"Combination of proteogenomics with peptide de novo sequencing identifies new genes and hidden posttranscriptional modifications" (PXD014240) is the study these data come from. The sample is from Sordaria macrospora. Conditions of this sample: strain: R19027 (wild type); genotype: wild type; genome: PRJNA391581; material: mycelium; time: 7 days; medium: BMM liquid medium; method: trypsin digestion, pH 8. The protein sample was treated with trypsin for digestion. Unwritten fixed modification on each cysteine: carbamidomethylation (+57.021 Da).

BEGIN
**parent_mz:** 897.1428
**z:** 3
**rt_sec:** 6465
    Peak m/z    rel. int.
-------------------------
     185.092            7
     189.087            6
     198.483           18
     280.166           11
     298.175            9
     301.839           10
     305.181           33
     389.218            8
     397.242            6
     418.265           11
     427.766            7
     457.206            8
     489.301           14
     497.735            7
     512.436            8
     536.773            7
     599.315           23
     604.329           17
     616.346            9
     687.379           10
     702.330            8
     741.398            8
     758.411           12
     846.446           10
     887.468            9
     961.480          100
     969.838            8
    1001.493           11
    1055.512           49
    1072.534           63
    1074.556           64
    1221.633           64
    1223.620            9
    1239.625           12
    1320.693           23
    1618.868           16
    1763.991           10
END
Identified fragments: 305.181: y3 +GTK, 418.265: y4 +I, 489.301: y5 +A, 604.329: y6 +D, 846.446: y8 +EI, 961.480: y9 +D, 1074.556: y10 +I, 1221.633: y11 +F, 1320.693: y12 +V, 389.218: b3 +QLF, 616.346: b5 +QV, 687.379: b6 +A, 758.411: b7 +A, 887.468: b8 +E, 1001.493: b9 +N, 1072.534: b10 +A, 599.315: b5-NH3, 741.398: b7-NH3, 1055.512: b10-NH3, 185.092: PS internal, 280.166: PSI-H2O internal, 298.175: PSI internal, 397.242: PSIV internal
Possible sequences:
#1 QLFQVAAENAPSIVFIDEIDAIGTK 99%
PTMs: none
Molecular formula: C122H193N29O39
Explained intensity: 81%
Bonds covered: 16 of 24
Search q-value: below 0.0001
From protein: 26S proteasome regulatory subunit 4 homolog (SMACR_03926, A0A8S8ZW13)
Observed mass: 2688.407 Da
Residues the ladder does not order: Q1-F3, Q4-V5, P11-I13, E18-I19, G23-K25